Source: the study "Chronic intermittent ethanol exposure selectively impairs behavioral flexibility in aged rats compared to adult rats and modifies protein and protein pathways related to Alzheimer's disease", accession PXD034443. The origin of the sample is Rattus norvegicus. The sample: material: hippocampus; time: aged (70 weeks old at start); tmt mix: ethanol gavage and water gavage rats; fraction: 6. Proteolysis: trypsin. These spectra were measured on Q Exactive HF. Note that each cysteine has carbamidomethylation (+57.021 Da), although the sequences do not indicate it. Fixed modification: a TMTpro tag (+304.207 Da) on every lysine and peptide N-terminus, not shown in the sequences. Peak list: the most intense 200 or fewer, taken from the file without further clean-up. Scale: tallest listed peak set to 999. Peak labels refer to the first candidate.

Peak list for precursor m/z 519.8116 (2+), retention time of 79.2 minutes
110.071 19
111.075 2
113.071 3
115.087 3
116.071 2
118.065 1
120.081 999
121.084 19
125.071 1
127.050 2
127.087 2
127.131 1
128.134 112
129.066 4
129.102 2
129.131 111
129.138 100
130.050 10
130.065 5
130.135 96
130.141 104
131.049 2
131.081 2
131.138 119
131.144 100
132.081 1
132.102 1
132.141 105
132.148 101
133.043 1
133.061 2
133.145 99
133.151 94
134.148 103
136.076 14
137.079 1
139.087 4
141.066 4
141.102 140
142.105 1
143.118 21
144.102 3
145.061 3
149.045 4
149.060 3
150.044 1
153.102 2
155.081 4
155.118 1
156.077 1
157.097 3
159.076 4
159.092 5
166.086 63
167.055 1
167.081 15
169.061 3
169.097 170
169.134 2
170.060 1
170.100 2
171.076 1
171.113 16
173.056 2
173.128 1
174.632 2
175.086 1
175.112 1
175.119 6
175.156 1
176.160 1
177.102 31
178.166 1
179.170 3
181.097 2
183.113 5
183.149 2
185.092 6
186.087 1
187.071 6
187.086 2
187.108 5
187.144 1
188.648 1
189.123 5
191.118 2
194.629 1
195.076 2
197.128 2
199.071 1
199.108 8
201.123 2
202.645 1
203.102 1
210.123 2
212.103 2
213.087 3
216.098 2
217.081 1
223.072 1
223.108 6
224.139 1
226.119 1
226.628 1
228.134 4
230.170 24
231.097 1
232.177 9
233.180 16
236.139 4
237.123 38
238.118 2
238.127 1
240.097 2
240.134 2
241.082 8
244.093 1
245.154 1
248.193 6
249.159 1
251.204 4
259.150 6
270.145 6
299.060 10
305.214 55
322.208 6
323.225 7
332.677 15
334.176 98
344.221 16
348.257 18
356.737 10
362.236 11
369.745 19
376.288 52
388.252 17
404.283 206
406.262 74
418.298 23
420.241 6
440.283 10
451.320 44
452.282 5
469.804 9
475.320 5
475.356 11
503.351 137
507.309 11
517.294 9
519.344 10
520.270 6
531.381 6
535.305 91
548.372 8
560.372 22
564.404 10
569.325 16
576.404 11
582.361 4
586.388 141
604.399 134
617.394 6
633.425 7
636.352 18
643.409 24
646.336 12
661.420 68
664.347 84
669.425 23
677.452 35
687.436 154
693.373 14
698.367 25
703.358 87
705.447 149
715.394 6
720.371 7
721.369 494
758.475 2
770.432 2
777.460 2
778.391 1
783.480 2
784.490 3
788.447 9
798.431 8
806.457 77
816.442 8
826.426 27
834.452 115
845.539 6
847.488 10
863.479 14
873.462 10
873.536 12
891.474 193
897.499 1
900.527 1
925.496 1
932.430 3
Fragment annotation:
m/z 166.086: y1
m/z 237.123: y2
m/z 334.176: y3
m/z 404.283: b1
m/z 503.351: b2
m/z 604.399: b3
m/z 705.447: b4
m/z 873.536: b6
m/z 586.388: b3-18
m/z 687.436: b4-18
m/z 784.490: b5-18
m/z 376.288: a1
m/z 475.356: a2
m/z 576.404: a3
m/z 677.452: a4
m/z 845.539: a6
m/z 141.102: int PA-28
m/z 169.097: int PA
m/z 171.113: int TP-28
m/z 173.128: int VT-28
m/z 181.097: int TP-18
m/z 183.113: int VT-18
m/z 185.092: int TT-18
m/z 199.108: int TP
m/z 201.123: int VT
m/z 203.102: int TT
m/z 270.145: int TPA
m/z 120.081: immonium F
m/z 305.214: intact tag
m/z 127.131: tag reporter
m/z 128.134: tag reporter
m/z 129.131: tag reporter
m/z 129.138: tag reporter
m/z 130.135: tag reporter
m/z 130.141: tag reporter
m/z 131.138: tag reporter
m/z 131.144: tag reporter
m/z 132.141: tag reporter
m/z 132.148: tag reporter
m/z 133.145: tag reporter
m/z 133.151: tag reporter
m/z 134.148: tag reporter
m/z 121.084: immonium F 13C
m/z 142.105: int PA-28 13C
m/z 170.100: int PA 13C
m/z 238.127: y2 13C
Candidate sequences: {"VVTTPAF": "99%"}
Mods: only the fixed ones
Formula: C43[13C]7H80N8[15N]2O13
Precursor error: +0.4 ppm
Matched intensity: 64%
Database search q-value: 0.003
Measured neutral mass: 1037.609 Da
Termini: one end was not made by the enzyme